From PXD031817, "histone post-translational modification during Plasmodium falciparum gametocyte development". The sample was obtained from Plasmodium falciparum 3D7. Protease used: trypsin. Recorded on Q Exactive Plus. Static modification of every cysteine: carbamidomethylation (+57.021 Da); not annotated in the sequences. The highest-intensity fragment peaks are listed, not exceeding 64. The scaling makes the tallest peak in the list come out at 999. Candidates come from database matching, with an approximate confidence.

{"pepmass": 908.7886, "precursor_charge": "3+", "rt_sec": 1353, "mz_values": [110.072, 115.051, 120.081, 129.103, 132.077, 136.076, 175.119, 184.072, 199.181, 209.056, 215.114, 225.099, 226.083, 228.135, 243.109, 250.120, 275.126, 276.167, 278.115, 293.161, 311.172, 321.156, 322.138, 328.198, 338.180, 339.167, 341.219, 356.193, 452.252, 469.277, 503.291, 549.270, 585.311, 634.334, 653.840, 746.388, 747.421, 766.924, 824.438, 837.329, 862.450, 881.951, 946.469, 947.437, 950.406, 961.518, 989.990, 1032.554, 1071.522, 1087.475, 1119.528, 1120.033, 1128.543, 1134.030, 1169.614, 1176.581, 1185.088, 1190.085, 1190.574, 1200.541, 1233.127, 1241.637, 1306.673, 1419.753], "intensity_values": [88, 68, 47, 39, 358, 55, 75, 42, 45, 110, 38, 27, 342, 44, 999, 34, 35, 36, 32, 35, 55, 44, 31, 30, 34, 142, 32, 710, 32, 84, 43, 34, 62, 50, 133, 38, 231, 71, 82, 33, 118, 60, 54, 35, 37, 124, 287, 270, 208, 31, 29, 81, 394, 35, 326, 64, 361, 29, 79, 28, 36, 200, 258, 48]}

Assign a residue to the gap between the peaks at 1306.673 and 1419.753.
gap=113.080; residue=leucine or isoleucine (L/I); residue mass=113.084

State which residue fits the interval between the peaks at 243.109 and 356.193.
A difference of 113.084 is observed; it matches leucine or isoleucine (L/I), residue mass 113.084.

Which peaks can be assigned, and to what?
175.119: y1+, 276.167: y2+, 503.291: y4+, 634.334: y5+, 747.421: y6+, 862.450: y7+, 961.518: y8+, 1032.554: y9+, 1169.614: y10+, 585.311: y10++, 1306.673: y11+, 653.840: y11++, 1419.753: y12+, 766.924: y13++, 824.438: y14++, 881.951: y15++, 946.469: y16++, 989.990: y17++, 1071.522: y18++, 1128.543: y19++, 1185.088: y20++, 1241.637: y21++, 243.109: b2+, 356.193: b3+, 469.277: b4+, 746.388: b6+, 1119.528: y19-H2O++, 1120.033: y19-NH3++, 1176.581: y20-NH3++, 225.099: b2-H2O+, 226.083: b2-NH3+, 338.180: b3-H2O+, 339.167: b3-NH3+, 452.252: b4-NH3+, 215.114: a2+, 328.198: a3+, 228.135: int. LN, 250.120: int. NY-CO, 275.126: int. HH, 278.115: int. NY, 341.219: int. LLN, 110.072: imm. H, 136.076: imm. Y

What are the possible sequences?
NQLLNYSEDDLIHHAVDIMNITR (prob. 99%)

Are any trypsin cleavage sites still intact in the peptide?
The peptide contains none.

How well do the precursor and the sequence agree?
Taking 908.7852 as the calculated m/z, the error equals +3.8 ppm.

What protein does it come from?
Osmiophilic body protein G377 (PF3D7_1250100, Q8I4T3), residues 394 to 416.